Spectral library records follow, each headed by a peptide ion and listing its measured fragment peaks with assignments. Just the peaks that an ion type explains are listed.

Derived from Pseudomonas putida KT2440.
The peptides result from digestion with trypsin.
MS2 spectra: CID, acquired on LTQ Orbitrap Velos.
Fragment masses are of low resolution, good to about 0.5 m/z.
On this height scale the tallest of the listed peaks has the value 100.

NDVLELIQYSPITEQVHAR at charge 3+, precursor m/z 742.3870
[329.30,12] (b3)
[383.27,2] (y3)
[442.32,4] (b4)
[525.86,7] (y9 2+)
[569.48,18] (y10 2+)
[571.36,4] (b5)
[651.06,28] (y11 2+)
[667.40,3] (b6-NH3)
[684.38,9] (b6)
[685.52,2] (b6 isotope)
[706.24,19] (y12-H2O 2+ or y12-NH3 2+)
[715.09,33] (y12 2+)
[771.58,47] (y13 2+)
[780.53,5] (b7-NH3)
[797.43,9] (b7)
[798.52,2] (b7 isotope)
[828.17,35] (y14 2+)
[892.70,56] (y15 2+)
[925.49,3] (b8)
[926.48,2] (b8 isotope)
[949.21,100] (y16 2+)
[998.73,25] (y17 2+)
[1050.61,4] (y9)
[1088.46,3] (b9)
[1175.67,2] (b10)
How sure: secure, 99%

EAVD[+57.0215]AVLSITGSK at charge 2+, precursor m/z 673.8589
[272.28,7] (a3)
[291.31,7] (y3)
[392.35,11] (y4)
[444.32,5] (a4)
[454.29,24] (b4-H2O)
[472.33,9] (b4)
[488.32,11] (y5-NH3)
[505.33,13] (y5)
[524.39,8] (y10 2+)
[525.26,37] (b5-H2O)
[543.25,9] (b5)
[573.99,23] (y11 2+)
[592.36,74] (y6)
[593.34,16] (y6 isotope)
[614.34,8] (a6)
[624.27,36] (b6-H2O)
[642.19,23] (b6)
[687.55,8] (y7-H2O)
[705.46,100] (y7)
[706.50,23] (y7 isotope)
[737.37,14] (b7-H2O)
[755.44,15] (b7)
[804.50,57] (y8)
[805.57,17] (y8 isotope)
[824.56,8] (b8-H2O)
[875.54,44] (y9)
[876.51,10] (y9 isotope)
[1047.50,28] (y10)
[1048.62,12] (y10 isotope)
[1146.64,6] (y11)
How sure: probable, 90%